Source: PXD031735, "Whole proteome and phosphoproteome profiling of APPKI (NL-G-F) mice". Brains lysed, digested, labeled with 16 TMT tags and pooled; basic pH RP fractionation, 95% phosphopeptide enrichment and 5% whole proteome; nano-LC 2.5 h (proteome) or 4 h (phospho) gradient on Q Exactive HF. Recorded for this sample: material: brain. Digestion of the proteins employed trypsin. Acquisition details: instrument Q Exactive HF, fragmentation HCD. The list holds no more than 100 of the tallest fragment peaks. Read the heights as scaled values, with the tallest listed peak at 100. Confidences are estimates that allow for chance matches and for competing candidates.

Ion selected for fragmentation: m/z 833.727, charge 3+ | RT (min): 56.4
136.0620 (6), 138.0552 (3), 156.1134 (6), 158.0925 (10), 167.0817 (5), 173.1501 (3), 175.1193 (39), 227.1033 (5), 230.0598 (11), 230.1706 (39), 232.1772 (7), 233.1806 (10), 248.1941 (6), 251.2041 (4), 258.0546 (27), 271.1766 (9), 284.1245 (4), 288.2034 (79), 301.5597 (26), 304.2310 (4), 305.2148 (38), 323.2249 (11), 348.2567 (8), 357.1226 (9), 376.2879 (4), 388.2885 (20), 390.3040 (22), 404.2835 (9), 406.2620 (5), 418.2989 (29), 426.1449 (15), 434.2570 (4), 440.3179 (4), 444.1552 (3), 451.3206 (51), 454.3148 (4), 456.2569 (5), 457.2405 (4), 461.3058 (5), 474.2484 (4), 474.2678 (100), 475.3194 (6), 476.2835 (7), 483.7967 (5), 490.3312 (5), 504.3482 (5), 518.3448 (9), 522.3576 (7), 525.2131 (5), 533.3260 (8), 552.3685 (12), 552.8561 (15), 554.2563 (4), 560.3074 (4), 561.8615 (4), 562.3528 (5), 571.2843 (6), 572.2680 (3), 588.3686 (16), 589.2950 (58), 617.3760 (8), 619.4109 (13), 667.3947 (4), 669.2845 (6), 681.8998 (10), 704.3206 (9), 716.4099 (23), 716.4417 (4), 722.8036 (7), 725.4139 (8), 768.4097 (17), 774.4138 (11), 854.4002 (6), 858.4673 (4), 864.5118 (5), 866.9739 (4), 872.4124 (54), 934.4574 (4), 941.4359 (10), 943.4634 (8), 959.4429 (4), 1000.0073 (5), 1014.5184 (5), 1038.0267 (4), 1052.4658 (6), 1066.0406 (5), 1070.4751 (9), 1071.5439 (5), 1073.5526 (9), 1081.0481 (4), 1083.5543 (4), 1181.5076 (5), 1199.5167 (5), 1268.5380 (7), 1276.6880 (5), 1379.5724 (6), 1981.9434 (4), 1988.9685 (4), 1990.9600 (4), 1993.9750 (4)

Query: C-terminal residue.
R, that is, arginine.

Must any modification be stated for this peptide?
Yes, as follows: a TMTpro tag on the N-terminus, a TMTpro tag on K3, phosphorylation on S5 and phosphorylation on S8.

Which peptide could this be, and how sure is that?
- (+304.21)-IGK(+304.21)QS(+79.97)EES(+79.97)PADDGELR, confident

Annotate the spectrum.
474.2678 [y4], 288.2034 [y2], 589.2950 [y5], 872.4124 [y8], 175.1193 [y1], 305.2148 [whole tag], 418.2989 [b1], 390.3040 [a1], 552.8561 [b5-H3PO4++], 681.8998 [b7-H3PO4++], 158.0925 [y1-NH3], 941.4359 [y9-H3PO4], 271.1766 [y2-NH3], 1070.4751 [y10-H3PO4], 518.3448 [b4++], 704.3206 [y6], 617.3760 [b6-H3PO4++], 571.2843 [y5-H2O], 475.3194 [b2], 854.4002 [y8-H2O], 1199.5167 [y11-H3PO4], 490.3312 [int GK(+304.21)], 456.2569 [y4-H2O], 454.3148 [b3++], 457.2405 [y4-NH3], 284.1245 [int PAD], 572.2680 [y5-NH3]

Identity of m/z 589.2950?
Ion y5 is the peak at m/z 589.2950: the last 5 residues (DGELR), charge 1+.

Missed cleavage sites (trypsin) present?
The number of missed sites is 1: after K3.

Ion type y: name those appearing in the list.
y1, y2, y4, y5, y6 and y8.